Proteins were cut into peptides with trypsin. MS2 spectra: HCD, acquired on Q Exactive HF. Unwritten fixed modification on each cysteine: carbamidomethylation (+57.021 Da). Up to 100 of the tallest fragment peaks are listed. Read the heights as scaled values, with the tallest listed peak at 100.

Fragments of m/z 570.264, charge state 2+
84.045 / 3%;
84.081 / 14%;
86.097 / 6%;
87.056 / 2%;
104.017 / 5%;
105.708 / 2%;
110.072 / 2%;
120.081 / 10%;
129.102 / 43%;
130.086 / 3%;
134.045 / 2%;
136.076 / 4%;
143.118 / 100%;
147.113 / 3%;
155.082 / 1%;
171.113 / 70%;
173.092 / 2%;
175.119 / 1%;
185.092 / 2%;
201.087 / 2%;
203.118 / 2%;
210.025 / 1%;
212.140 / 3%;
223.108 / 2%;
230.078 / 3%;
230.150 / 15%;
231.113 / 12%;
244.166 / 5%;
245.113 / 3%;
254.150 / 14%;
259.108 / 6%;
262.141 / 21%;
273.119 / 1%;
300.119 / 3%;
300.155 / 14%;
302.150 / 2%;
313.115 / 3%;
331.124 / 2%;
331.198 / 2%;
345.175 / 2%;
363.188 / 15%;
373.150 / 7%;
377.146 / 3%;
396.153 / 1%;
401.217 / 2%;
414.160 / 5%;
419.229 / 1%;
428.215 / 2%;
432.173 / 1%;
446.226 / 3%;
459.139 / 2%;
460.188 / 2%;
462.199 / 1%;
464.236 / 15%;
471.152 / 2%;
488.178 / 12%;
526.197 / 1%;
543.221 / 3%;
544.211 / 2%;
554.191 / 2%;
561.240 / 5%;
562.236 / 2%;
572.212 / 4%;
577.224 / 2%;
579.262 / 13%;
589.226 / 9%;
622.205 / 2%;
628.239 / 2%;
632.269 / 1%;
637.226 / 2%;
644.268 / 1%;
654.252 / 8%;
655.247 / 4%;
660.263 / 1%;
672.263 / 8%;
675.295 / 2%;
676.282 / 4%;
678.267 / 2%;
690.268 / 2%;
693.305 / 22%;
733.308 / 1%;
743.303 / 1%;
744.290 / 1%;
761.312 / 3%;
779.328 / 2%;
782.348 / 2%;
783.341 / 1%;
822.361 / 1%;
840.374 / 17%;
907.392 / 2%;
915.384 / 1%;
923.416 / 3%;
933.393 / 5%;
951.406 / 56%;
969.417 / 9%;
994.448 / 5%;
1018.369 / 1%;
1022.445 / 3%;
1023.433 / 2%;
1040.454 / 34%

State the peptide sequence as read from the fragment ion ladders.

Converting the precursor at m/z 570.264 (2+) to neutral mass gives 1138.513 Da.

Start at 19.018 (water plus a proton) and follow the y series from the C-terminus:
y1 134.045: +115.027 = D
y2 262.141: +128.096 = K
y3 363.188: +101.047 = T
y4 464.236: +101.048 = T
y5 579.262: +115.026 = D
y6 693.305: +114.043 = N
y7 840.374: +147.069 = F
y8 969.417: +129.043 = possibly E
y9 1040.454: +71.037 = A
From the last y ion to the intact peptide (MH+): 99.07 = V

b series, N-terminal end first, starting from the mass of a proton (1.007):
b2 171.113: +170.106 = a mass that would fit A + V, or G + L/I
b3 300.155: +129.042 = possibly E

Together the steps give VA[129.042]FNDTTKD, with each open stretch written as its mass.

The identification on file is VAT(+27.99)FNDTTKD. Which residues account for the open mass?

- T(+27.99): calculated 129.043, observed 129.042
Total: 1138.514 Da calculated, 1138.513 Da from the precursor.

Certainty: 0.90
Annotated peaks:
143.118,a2+
171.113,b2+
951.406,y8-H2O+
1040.454,y9+
693.305,y6+
262.141,y2+
840.374,y7+
464.236,y4+
363.188,y3+
230.150,int. TK
300.155,b3+
84.081,immonium K-NH3
579.262,y5+
120.081,immonium F
969.417,y8+
377.146,int. FND
230.078,int. ND
1022.445,y9-H2O+
313.115,int. NDT-H2O
245.113,y2-NH3+
446.226,y4-H2O+
212.140,int. TK-H2O
134.045,y1+
331.124,int. NDT
1023.433,y9-NH3+
87.056,immonium N
173.092,int. AT(+27.99)-CO
331.198,int. TTK
562.236,y5-NH3+
201.087,int. AT(+27.99)
675.295,y6-H2O+
345.175,y3-H2O+
432.173,int. NDTT
462.199,int. AT(+27.99)FN
822.361,y7-H2O+